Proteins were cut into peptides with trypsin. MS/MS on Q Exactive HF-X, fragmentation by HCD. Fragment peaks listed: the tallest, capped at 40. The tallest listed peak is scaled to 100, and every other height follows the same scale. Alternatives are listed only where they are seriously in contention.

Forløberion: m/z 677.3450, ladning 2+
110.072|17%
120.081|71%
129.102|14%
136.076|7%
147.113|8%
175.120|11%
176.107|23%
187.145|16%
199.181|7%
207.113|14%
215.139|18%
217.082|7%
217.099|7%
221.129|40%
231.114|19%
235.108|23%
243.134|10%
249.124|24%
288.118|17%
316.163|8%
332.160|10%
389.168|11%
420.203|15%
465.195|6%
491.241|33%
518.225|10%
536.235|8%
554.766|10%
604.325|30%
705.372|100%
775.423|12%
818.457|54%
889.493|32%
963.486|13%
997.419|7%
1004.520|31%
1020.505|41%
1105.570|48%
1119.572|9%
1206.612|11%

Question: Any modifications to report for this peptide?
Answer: None to report.

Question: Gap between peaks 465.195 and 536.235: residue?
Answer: Taking the difference yields 71.040, in agreement with alanine (A), residue mass 71.037.

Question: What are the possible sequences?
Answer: {"FTTDAITLAMNR": "85%"}

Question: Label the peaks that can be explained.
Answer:
m/z 120.08: imm. F
m/z 175.12: y1
m/z 187.15: int IT-CO
m/z 215.14: int IT
m/z 217.08: int TD
m/z 221.13: a2
m/z 231.11: b2-H2O
m/z 249.12: b2
m/z 288.12: int TDA
m/z 332.16: b3-H2O
m/z 389.17: int TTDA
m/z 420.20: y3
m/z 465.20: b4
m/z 491.24: y4
m/z 518.23: b5-H2O
m/z 536.24: b5
m/z 604.33: y5
m/z 705.37: y6
m/z 818.46: y7
m/z 889.49: y8
m/z 1004.52: y9
m/z 1105.57: y10
m/z 1206.61: y11

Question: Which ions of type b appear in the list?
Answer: b2, b4 and b5.

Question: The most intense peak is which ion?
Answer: You are looking at y6 at m/z 705.372, which corresponds to the last 6 residues (TLAMNR), charge 1+.

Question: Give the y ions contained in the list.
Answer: y1, y3, y4, y5, y6, y7, y8, y9, y10 and y11.

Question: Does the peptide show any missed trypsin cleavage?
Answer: Missed cleavages: none.